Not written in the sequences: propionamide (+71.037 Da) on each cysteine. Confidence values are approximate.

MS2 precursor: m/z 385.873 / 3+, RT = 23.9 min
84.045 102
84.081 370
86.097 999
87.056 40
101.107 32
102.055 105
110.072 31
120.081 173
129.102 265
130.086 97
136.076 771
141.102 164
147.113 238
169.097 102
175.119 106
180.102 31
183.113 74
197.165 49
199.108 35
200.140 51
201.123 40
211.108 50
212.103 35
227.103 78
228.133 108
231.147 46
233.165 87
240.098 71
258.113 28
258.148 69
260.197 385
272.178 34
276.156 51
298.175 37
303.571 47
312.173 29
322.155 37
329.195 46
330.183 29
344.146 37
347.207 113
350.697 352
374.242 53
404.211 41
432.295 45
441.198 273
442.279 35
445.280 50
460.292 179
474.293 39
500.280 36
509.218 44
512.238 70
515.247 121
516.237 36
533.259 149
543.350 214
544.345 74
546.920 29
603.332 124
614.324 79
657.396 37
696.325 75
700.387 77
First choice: KAFLYEQEK (99%)
Modifications: none; Calculated monoisotopic mass: 1154.5972 Da; Intensity explained: 57%; Source protein: IQ motif containing GTPase activating protein 2 (IQGAP2, A0AAA9TLU6); Organism: Bos taurus; Measured neutral mass: 1154.597 Da; Residues the ladder does not order: K1-A2
Ion assignments: immonium L/I = 86.097; immonium Y = 136.076; immonium K-NH3 = 84.081; y1-H2O = 129.102; y1 = 147.113; b4 = 460.292; immonium F = 120.081; y4 = 533.259; y4-H2O = 515.247; b3 = 347.207; immonium E = 102.055; immonium E-H2O = 84.045; y1-NH3 = 130.086; y5 = 696.325; b2-NH3 = 183.113; y2-H2O = 258.148; b2 = 200.140; y2 = 276.156; b3-H2O = 329.195; a4 = 432.295; y3 = 404.211; y4-NH3 = 516.237; b4-H2O = 442.279; a1 = 101.107; b3-NH3 = 330.183
Another precursor seems to contribute: RTEINVAGVAK [z=3] - y4 = 374.242; y5 = 445.280; b4 = 500.280; y6 = 544.345; b5 = 614.324

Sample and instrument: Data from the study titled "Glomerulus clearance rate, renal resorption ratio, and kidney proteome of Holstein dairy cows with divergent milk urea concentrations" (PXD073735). The sample comes from Bos taurus. Recorded for this sample: strain: German Holstein; material: kidney cortex and medulla; medium: total mixed ration, 15% crude protein. The protease here was trypsin. Mass spectrometer: Q Exactive HF.